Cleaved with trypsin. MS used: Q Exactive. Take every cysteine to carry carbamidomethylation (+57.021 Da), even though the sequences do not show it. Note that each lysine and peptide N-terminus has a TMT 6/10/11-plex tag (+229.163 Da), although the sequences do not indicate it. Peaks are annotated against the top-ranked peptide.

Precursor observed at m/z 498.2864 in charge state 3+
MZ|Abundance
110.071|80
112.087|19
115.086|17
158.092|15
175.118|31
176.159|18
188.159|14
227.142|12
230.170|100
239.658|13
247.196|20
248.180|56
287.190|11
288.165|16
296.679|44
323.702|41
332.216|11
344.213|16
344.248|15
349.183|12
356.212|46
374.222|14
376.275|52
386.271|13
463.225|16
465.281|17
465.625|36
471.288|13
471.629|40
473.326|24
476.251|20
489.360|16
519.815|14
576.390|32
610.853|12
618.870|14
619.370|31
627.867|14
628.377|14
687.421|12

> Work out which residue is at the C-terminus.
That is lysine (K).

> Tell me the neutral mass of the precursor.
Neutral mass = 3 × (m/z − 1.00728) = 1491.837 Da.

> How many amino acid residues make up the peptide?
A total of 8 residues.

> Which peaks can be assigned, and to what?
y1 376.275, y2 489.360, y3 576.390, b1 386.271, y4-NH3 687.421, y4-NH3 2+ 344.213, b3-H3PO4 2+ 296.679, p-H3PO4 3+ 465.625, immonium H 110.071, immonium R-NH3 112.087, cleaved tag 230.170

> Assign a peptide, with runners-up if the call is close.
RHS(ph)VQSIK, confident

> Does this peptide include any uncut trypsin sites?
Yes, 1: after R1.

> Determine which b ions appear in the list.
b1.